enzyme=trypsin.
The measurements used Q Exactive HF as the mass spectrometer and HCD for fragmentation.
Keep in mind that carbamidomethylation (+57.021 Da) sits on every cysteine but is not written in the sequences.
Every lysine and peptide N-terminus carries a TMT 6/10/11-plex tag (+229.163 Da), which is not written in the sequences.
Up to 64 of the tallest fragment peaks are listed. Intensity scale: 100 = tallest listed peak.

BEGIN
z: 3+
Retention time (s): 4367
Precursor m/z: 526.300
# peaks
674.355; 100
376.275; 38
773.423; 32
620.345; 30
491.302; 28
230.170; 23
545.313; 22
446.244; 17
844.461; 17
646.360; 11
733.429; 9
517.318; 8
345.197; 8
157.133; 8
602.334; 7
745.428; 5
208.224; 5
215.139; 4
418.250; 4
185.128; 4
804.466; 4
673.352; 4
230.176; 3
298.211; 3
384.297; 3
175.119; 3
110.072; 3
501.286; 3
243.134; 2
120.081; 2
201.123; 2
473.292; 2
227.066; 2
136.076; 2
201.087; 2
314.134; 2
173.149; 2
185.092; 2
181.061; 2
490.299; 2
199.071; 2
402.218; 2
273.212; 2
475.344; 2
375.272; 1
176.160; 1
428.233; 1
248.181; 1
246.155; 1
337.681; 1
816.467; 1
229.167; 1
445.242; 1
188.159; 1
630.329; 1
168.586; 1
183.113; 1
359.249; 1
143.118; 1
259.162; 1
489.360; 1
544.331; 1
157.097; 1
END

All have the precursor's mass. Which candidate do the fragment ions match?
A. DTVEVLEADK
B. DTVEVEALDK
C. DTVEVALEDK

Option C: DTVEVALEDK. Matched fragment ions of the b and y series: 9 for A, 9 for B and 12 for C.

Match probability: 99%
Peak labels:
157.133 → internal-AL-CO
183.113 → internal-TV-H2O
185.128 → internal-AL
201.123 → internal-TV
215.139 → internal-LE-CO
230.170 → whole tag
243.134 → internal-LE
246.155 → y2++
345.197 → b1
359.249 → y1-NH3
376.275 → y1
418.250 → a2
428.233 → b2-H2O
446.244 → b2
473.292 → y2-H2O
491.302 → y2
517.318 → a3
545.313 → b3
602.334 → y3-H2O
620.345 → y3
646.360 → a4
674.355 → b4
733.429 → y4
745.428 → a5
773.423 → b5
804.466 → y5
816.467 → a6
844.461 → b6